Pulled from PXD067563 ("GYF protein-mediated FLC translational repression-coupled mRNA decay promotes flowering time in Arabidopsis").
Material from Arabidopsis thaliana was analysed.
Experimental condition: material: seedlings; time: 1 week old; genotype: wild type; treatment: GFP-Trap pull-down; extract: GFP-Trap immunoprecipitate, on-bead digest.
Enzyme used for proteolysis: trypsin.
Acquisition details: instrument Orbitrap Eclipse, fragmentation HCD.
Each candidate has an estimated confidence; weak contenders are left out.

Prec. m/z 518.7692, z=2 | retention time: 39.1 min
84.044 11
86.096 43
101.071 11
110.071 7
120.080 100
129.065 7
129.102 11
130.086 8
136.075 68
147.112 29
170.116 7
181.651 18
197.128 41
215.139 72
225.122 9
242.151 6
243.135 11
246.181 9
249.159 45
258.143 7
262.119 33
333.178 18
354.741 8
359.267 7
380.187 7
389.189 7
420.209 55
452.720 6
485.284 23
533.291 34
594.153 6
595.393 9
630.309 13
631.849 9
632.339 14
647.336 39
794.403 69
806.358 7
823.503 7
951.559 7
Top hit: EIFNISGEK 0.99
Modified residues: none; Elemental formula: C46H73N11O16; Calculated monoisotopic mass: 1035.5237 Da; Error: +0.2 ppm; Bonds covered: 6 of 8; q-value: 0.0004; Measured neutral mass: 1035.524 Da; Order not fixed by the main ion series: E1-I2, G7-E8
Explained peaks:
84.044 11 immonium E-H2O
86.096 43 immonium L/I
101.071 11 ?
110.071 7 ?
120.080 100 immonium F
129.065 7 ?
129.102 11 y1-H2O
130.086 8 y1-NH3
136.075 68 ?
147.112 29 y1
170.116 7 ?
181.651 18 ?
197.128 41 ?
215.139 72 a2
225.122 9 b2-H2O
242.151 6 ?
243.135 11 b2
246.181 9 ?
249.159 45 ?
258.143 7 y2-H2O
262.119 33 int. FN
333.178 18 y3
354.741 8 ?
359.267 7 ?
380.187 7 ?
389.189 7 y7-NH3²⁺
420.209 55 y4
452.720 6 ?
485.284 23 ?
533.291 34 y5
594.153 6 ?
595.393 9 ?
630.309 13 y6-NH3
631.849 9 ?
632.339 14 ?
647.336 39 y6
794.403 69 y7
806.358 7 ?
823.503 7 ?
951.559 7 ?
Probable second peptide in the scan: YLQNSGADIHVIVK (3+), giving y2 at 246.181 | y3 at 359.267 | y5 at 595.393 | y7 at 823.503 | y9 at 951.559